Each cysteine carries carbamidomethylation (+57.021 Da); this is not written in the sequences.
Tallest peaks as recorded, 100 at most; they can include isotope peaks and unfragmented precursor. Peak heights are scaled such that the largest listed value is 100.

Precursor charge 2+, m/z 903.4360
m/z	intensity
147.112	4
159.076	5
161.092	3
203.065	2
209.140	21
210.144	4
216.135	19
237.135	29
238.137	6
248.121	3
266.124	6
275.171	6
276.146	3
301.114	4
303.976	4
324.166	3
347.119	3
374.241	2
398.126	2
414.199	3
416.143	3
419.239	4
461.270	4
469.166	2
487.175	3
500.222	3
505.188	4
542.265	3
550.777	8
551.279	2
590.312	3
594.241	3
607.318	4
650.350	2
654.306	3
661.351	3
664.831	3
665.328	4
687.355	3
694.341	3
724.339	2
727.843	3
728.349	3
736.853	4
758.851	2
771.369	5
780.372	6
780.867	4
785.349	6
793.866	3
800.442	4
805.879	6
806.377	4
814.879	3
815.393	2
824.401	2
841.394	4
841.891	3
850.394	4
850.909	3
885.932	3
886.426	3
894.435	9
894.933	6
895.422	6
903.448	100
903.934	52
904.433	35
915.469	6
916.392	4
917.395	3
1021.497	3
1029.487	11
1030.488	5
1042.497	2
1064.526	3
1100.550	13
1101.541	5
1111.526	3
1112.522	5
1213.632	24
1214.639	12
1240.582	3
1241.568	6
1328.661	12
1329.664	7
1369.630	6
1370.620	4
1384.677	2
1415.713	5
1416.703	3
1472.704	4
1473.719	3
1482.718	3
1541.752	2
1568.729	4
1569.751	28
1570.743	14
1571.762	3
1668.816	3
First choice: HVSIQEAESYAESVGAK via the M+1 peak
Reliability: 65%
Alternatives: none
Observed mass: 1804.857 Da (M+1 peak)
Annotated peaks:
| m/z | ion |
|---|---|
| 147.112 | y1 |
| 209.140 | a2 |
| 210.144 | a2 13C |
| 237.135 | b2 |
| 238.137 | b2 13C |
| 275.171 | y3 |
| 324.166 | b3 |
| 374.241 | y4 |
| 419.239 | b4-H2O |
| 461.270 | y5 |
| 590.312 | y6 |
| 661.351 | y7 |
| 694.341 | b6 |
| 785.349 | b15-H2O++ |
| 824.401 | y8 |
| 894.435 | b8 |
| 1111.526 | y11 |
| 1112.522 | y11 13C |
| 1240.582 | y12 |
| 1568.729 | y15 |

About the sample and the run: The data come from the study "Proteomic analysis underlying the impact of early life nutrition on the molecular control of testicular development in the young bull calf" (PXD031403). Source species: Bos taurus. Proteins were cut into peptides with trypsin. The instrument in this experiment was Q Exactive; ions were fragmented by HCD.